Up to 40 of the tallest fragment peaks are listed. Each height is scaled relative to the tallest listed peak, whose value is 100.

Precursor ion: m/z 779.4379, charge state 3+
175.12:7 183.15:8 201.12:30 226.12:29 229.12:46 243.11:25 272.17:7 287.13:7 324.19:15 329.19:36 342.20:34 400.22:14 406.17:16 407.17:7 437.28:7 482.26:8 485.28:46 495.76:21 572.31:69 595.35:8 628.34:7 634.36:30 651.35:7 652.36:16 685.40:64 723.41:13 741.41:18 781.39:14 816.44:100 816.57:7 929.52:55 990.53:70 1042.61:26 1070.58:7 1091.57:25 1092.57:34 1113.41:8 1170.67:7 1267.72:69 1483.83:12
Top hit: EVILSAGAINTPQLLMLSGVGPR 99%
Modifications: none
Calculated mass: 2335.2934 Da
Precursor error: -0.6 ppm
Source protein: Glucose-methanol-choline oxidoreductase N-terminal domain-containing protein (NEZAVI_LOCUS556, A0A9P0DYD9)
Stretches of unproven order: E1-V2, L4-A8, I9-T11, G19-V20
Peak assignments: 175.12 is y1, 201.12 is a2, 226.12 is int(PQ), 229.12 is b2, 272.17 is y2, 287.13 is int(SAGA), 324.19 is b3-H2O, 329.19 is y3, 342.20 is b3, 400.22 is int(AINT), 437.28 is b4-H2O, 485.28 is y5, 572.31 is y6, 595.35 is b6-H2O, 634.36 is y12²⁺, 685.40 is y7, 723.41 is b8-H2O, 741.41 is b8, 816.44 is y8, 929.52 is y9, 1042.61 is y10, 1170.67 is y11, 1267.72 is y12

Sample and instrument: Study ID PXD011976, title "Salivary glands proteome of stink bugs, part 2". Material from Nezara viridula was analysed. Conditions of this sample: material: salivary glands; sex and stage: mature female; extract: soluble protein extract, trypsin digest. Digestion protease: trypsin. The instrument used was Q Exactive Plus.